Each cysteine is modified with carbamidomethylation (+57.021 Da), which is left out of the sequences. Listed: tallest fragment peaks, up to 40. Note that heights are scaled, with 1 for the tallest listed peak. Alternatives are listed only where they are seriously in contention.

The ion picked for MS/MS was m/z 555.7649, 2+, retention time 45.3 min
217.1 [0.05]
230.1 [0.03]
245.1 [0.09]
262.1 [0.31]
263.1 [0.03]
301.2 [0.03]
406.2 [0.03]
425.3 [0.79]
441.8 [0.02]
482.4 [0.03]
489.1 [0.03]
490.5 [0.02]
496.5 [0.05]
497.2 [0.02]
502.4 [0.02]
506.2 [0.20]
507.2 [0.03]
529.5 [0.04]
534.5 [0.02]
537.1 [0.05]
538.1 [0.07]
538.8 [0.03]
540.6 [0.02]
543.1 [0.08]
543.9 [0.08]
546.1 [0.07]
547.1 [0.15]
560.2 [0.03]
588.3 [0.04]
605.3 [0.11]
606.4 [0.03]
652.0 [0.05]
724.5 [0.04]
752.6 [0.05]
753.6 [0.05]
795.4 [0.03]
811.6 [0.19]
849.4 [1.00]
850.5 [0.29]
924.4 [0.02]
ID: FNPFVTS[+27.9949]DR [uncertain, 55%] or FNPFVT[+27.9949]SDR [outside chance, 30%]
Peaks accounted for under the best match: 245.1 is b2-NH3+, 262.1 is b2+, 425.3 is y7++, 482.4 is y8++, 506.2 is y4+ or b4+, 547.1 is p-H2O++, 605.3 is y5+ or b5+, 849.4 is y7+, 850.5 is y7+ iso1

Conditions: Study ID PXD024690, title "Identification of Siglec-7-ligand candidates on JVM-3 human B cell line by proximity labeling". The sample was taken from Homo sapiens. Sample conditions: strain: JVM-3; material: cells; treatment: Siglec-7-Fc bait; extract: streptavidin pull-down of proximity-biotinylated proteins. Digest: trypsin. Tandem mass spectra were obtained on LTQ Orbitrap Elite by means of CID fragmentation. Fragment masses are of low resolution, good to about 0.5 m/z.